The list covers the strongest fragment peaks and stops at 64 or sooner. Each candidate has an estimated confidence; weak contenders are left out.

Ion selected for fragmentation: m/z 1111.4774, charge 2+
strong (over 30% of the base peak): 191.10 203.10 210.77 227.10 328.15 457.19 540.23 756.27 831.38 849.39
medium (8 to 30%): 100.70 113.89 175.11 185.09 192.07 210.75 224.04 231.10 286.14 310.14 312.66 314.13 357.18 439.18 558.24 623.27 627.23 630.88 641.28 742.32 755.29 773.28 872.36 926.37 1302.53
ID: QGEEEAEVAEETAPETETTTA - 90%
Formula: C89H140N22O44; Calculated mass: 2220.9394 Da; Mass error: +0.4 ppm; Species: Bacillus subtilis; Order taken from the database: Q1-E7, A9-T12, P14-T19, T20-A21
Explained peaks: 191.10 (y2), 310.14 (PET-H2O internal), 328.15 (PET internal), 457.19 (PETE internal), 558.24 (PETET internal), 627.23 (b6-NH3), 755.29 (b7-H2O), 756.27 (b7-NH3), 773.28 (b7), 831.38 (y8-H2O), 849.39 (y8), 872.36 (b8), 926.37 (b9-NH3), 1302.53 (b12)

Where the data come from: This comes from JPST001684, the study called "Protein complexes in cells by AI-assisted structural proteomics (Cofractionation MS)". Sampled organism(s): Bacillus subtilis subsp. subtilis str. 168. Sample conditions: strain: 168. Protease for the digest: trypsin. The mass spectrometer used for acquisition was Q Exactive.